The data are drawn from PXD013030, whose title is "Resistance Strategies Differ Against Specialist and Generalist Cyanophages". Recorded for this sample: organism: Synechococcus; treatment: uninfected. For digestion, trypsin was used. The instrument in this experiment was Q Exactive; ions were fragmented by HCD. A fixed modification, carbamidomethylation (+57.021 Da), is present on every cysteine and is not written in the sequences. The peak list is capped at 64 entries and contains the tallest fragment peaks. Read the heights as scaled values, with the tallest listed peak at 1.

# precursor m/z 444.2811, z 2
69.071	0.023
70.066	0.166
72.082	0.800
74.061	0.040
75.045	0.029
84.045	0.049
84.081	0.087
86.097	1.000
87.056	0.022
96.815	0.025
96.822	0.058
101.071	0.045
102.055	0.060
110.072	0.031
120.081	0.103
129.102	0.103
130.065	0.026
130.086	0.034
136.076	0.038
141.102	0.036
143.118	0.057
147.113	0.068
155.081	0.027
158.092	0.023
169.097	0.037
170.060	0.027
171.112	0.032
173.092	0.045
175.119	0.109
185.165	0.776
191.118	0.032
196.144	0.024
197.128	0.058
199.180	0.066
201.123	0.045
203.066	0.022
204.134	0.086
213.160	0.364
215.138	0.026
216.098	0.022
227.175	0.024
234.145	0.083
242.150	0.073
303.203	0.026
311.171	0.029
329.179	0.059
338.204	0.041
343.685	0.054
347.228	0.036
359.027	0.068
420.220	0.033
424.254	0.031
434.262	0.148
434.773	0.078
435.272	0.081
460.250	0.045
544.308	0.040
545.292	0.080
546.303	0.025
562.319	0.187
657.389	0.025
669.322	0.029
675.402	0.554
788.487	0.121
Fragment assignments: {"147.113": "y1", "234.145": "y2", "347.228": "y3", "434.262": "y4", "562.319": "y5", "675.402": "y6", "338.204": "y6++", "788.487": "y7", "213.160": "b2", "129.102": "y1-H2O", "130.086": "y1-NH3", "544.308": "y5-H2O", "545.292": "y5-NH3", "657.389": "y6-H2O", "185.165": "a2", "435.272": "p-H2O++", "199.180": "int(LI-CO)", "201.123": "int(SL)", "216.098": "int(QS)", "227.175": "int(LI)", "242.150": "int(IQ)", "311.171": "int(IQS-H2O)", "329.179": "int(IQS)", "72.082": "immonium V", "84.045": "immonium Q-NH3", "84.081": "immonium K-NH3", "86.097": "immonium L/I", "101.071": "immonium Q"}
Likeliest peptide: VLIQSLSK
Conf.: 99%
Share of listed intensity explained: 75%
Cleavages seen: 7 of 7
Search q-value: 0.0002
Order taken from the database: none